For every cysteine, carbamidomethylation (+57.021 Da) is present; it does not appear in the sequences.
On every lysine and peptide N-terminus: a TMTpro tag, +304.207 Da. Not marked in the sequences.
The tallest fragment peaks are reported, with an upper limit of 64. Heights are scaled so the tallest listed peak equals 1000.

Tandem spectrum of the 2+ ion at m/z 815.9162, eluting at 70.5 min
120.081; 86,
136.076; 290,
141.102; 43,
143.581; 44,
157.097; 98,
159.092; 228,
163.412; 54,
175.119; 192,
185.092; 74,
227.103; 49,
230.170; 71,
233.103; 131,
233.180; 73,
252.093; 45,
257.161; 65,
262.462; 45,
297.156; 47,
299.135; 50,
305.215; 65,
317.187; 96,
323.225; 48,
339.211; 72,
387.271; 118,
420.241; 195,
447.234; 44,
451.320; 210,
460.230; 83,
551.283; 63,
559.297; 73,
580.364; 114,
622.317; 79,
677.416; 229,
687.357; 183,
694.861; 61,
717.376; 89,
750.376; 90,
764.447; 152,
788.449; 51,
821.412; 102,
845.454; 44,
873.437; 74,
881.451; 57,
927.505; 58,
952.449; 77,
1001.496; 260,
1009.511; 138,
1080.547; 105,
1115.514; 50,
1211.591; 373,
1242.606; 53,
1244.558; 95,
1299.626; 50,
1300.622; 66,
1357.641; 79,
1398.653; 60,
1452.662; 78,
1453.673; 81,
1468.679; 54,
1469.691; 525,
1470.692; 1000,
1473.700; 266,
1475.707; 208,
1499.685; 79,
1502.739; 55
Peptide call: DMAGAAMYELVR
Est. probability: 0.99
PTMs: only the fixed ones; Explained intensity: 28%; Backbone bonds with an ion: 10 of 11; Precursor neutral mass: 1629.818 Da; Cleavage: one end was not made by the enzyme
Interpreted peaks: 1211.591: y11, 136.076: immonium Y, 420.241: b1, 175.119: y1, 1009.511: y9, 387.271: y3, 1080.547: y10, 821.412: b6, 1244.558: b9, 750.376: b5, 1357.641: b10, 622.317: b3, 952.449: b7, 257.161: y2-NH3, 305.215: cleaved tag, 551.283: b2, 881.451: y7, 1115.514: b8

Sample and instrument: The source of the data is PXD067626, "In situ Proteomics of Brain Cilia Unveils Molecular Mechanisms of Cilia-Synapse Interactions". The material is from Mus musculus. Recorded for this sample: extract: streptavidin-enriched biotinylated proteins; fraction: fraction 5. Proteins were digested with trypsin. How were the ions fragmented? By HCD.